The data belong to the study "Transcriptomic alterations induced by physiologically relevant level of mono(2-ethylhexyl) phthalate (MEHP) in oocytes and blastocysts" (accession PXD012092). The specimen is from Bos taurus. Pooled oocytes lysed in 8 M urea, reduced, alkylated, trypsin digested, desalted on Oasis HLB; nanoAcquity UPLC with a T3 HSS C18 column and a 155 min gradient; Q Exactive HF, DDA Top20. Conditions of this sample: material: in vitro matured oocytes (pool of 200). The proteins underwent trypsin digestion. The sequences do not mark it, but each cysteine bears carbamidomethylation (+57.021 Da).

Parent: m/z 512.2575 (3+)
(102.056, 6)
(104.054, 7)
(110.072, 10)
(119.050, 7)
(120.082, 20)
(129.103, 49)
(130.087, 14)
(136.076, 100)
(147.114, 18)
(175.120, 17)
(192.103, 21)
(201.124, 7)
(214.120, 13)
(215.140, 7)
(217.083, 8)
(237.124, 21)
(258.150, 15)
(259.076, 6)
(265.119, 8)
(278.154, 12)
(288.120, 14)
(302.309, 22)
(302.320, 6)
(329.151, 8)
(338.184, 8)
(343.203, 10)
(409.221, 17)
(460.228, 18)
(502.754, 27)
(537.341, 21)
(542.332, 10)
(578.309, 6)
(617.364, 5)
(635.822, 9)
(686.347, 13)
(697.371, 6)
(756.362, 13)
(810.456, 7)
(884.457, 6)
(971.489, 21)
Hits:
1. YTDAISKYESVMK	0.99
Calculated mass: 1533.7385 Da; Matched intensity: 54%; Organism: Bos taurus; Precursor neutral mass: 1533.751 Da
Fragment assignments: 102.06 is immonium E | 104.05 is immonium M | 129.10 is y1-H2O | 130.09 is y1-NH3 | 136.08 is immonium Y | 147.11 is y1 | 201.12 is int. IS | 217.08 is int. TD | 237.12 is a2 | 265.12 is b2 | 278.15 is y2 | 288.12 is int. TDA | 578.31 is y10^2 | 635.82 is y11^2 | 686.35 is y12^2 | 756.36 is y6 | 884.46 is y7 | 971.49 is y8